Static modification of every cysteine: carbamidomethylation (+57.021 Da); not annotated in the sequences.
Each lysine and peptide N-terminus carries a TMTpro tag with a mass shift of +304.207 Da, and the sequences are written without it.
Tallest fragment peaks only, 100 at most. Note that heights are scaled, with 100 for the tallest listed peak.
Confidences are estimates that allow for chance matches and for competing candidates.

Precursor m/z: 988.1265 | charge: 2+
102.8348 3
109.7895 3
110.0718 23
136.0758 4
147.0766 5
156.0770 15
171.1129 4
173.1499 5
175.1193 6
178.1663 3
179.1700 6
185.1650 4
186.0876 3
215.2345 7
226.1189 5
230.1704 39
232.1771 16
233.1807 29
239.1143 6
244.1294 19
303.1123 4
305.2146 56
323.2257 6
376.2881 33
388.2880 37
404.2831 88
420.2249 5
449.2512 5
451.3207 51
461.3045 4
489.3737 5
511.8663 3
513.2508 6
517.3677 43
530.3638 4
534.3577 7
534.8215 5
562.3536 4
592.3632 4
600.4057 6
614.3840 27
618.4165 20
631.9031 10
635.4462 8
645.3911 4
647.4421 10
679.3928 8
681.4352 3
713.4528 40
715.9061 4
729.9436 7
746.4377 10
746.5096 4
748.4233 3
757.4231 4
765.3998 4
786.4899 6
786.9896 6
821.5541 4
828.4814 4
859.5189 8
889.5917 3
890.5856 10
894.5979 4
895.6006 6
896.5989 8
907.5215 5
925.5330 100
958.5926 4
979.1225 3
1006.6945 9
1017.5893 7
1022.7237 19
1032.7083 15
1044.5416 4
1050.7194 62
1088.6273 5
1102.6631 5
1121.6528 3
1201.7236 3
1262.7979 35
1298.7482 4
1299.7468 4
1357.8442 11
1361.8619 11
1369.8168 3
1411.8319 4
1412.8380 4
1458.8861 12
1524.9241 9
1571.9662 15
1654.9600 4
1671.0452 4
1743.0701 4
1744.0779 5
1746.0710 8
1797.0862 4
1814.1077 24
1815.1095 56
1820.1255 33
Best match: VITKPDVYK, very strong
Chemical formula: C74[13C]21H158N14[15N]6O23
Precursor error: +2.5 ppm
Explained intensity: 57%
Backbone bonds with an ion: 8 of 8
Peptide ends: one end was not made by the enzyme
Stretches of unproven order: none
Explained peaks:
y(5)+: 925.5330
b(1)+: 404.2831
b(4)+: 1050.7194
intact tag: 305.2146
y(1)+: 451.3207
b(2)+: 517.3677
y(3)+: 713.4528
b(6)+: 1262.7979
a(1)+: 376.2881
y(2)+: 614.3840
b(3)+: 618.4165
a(4)+: 1022.7237
b(4)-H2O+: 1032.7083
y(8)+: 1571.9662
y(7)+: 1458.8861
b(7)+: 1361.8619
y(6)+: 1357.8442
internal TKPD: 746.4377
b(6)++: 631.9031
internal ITK: 647.4421
b(8)+: 1524.9241
internal TK: 534.3577
y(7)++: 729.9436
y(8)++ iso1: 786.9896
y(8)++: 786.4899
b(3)-H2O+: 600.4057
y(5)-H2O+: 907.5215
a(2)+: 489.3737
internal KP: 530.3638
y(4)+: 828.4814
imm. Y: 136.0758
internal KPD: 645.3911
b(7)++: 681.4352
parent-H2O++: 979.1225

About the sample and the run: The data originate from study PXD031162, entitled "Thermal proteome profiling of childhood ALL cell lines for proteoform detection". The sample comes from Homo sapiens. Sample conditions: material: cells; health: childhood B cell precursor acute lymphoblastic leukemia; extract: soluble protein after heat treatment; fraction: 55. Enzyme: trypsin. Acquired on Q Exactive HF with HCD.